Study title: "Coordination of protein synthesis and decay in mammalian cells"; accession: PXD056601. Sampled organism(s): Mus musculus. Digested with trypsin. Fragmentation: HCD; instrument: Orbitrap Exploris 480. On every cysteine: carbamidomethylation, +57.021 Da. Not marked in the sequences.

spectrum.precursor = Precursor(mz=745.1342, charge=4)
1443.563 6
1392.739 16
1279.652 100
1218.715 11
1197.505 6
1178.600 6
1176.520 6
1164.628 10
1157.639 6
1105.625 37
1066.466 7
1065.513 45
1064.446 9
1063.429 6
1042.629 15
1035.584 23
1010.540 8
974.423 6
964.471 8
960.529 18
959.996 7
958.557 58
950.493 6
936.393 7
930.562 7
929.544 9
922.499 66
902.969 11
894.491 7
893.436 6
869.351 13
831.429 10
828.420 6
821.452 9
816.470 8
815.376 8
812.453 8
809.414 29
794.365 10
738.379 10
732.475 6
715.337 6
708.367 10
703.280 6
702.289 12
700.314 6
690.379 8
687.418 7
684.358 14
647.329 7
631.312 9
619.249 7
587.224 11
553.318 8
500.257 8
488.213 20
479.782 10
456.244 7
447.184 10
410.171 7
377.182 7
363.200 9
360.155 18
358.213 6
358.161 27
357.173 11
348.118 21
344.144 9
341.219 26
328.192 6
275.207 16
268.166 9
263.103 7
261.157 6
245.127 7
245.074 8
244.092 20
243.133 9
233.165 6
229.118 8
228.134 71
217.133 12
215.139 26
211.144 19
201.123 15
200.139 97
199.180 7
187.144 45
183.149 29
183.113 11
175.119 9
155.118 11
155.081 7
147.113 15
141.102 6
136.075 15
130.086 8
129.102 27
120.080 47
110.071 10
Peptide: NIIPFDQMTIDDLNEIFPETKLDKK
Confidence in the match: 90%
Molecular formula: C134H213N31O43S | Theoretical neutral mass: 2976.5154 Da | Error: -2.6 ppm | Intensity explained: 35% | From protein: ATP synthase peripheral stalk subunit d, mitochondrial (Atp5pd, Q9DCX2) | Protein positions: 124-148 | Species: Mus musculus
Matched peaks: 120.080 -> imm F, 129.102 -> y1-H2O, 130.086 -> y1-NH3, 147.113 -> y1, 200.139 -> a2, 211.144 -> y5(3+), 228.134 -> b2, 275.207 -> y2, 341.219 -> b3, 344.144 -> internal IDD, 358.213 -> internal IPF, 360.155 -> internal PFD, 456.244 -> internal PETK, 479.782 -> y8(2+), 488.213 -> internal PFDQ, 553.318 -> y9(2+), 684.358 -> internal PETKLD, 828.420 -> b7, 902.969 -> y15(2+), 950.493 -> y16-H2O(2+), 958.557 -> y8, 1105.625 -> y9, 1218.715 -> y10
Further peaks fit a co-eluting peptide: ATLPIFFDMMQCEFHSTR (3+), giving 175.119 -> y1, 363.200 -> y3, 500.257 -> y4, 647.329 -> y5, 936.393 -> y7